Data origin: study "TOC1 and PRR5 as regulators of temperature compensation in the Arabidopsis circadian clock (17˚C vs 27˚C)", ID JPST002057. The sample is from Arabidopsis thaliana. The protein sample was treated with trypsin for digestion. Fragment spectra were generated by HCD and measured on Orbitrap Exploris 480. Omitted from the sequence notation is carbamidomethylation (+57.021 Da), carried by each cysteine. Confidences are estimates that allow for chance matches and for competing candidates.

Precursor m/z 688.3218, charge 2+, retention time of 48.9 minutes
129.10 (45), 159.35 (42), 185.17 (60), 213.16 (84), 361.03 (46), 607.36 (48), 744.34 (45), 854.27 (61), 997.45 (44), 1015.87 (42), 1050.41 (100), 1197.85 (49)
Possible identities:
1. VLLPVDECDCR [90%]
PTMs: only the fixed ones
Elemental formula: C56H94N16O20S2
Monoisotopic mass: 1374.6272 Da
Error: +1.4 ppm
Explained intensity: 46%
Backbone bonds with an ion: 3 of 10
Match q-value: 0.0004
Precursor neutral mass: 1374.629 Da
Peak assignments:
* 185.17 = a2
* 213.16 = b2
* 854.27 = y6
* 1050.41 = y8